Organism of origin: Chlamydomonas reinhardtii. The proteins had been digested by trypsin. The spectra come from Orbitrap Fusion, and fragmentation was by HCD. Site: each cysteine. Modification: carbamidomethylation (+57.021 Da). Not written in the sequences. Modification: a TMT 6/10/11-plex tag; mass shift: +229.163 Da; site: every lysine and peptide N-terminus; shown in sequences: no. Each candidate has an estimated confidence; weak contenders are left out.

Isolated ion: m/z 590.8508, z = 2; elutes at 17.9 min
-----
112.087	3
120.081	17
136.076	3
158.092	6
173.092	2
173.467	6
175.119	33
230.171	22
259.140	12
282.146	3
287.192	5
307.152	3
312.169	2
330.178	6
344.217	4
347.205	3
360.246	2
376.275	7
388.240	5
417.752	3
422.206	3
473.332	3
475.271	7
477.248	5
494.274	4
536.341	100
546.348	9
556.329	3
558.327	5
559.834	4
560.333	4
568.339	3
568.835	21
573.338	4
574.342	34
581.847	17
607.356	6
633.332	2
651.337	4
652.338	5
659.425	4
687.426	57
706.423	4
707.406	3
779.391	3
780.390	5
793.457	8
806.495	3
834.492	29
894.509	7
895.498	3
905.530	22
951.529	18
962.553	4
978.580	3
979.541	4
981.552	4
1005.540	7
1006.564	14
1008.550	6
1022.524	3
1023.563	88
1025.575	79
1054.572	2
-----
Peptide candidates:
#1 GTSVIFATR, 0.99
Mass error: +4.7 ppm
Explained intensity: 43%
Protein match: G8 domain-containing protein (CHLRE_06g279700v5, A0A2K3DPJ3)
Observed mass: 1179.687 Da
Matched peaks: 687.426 = b5 | 574.342 = b4 | 175.119 = y1 | 834.492 = b6 | 905.530 = b7 | 230.171 = tag ion | 120.081 = F immonium | 581.847 = precursor-H2O^2 | 259.140 = y2-NH3 | 546.348 = a4 | 793.457 = y7 | 894.509 = y8 | 475.271 = b3 | 158.092 = y1-NH3 | 330.178 = y3-NH3 | 607.356 = y5 | 287.192 = b1 | 388.240 = b2 | 477.248 = y4-NH3 | 494.274 = y4 | 659.425 = a5 | 706.423 = y6 | 806.495 = a6 | 112.087 = R-NH3 immonium | 347.205 = y3 | 556.329 = b4-H2O | 360.246 = a2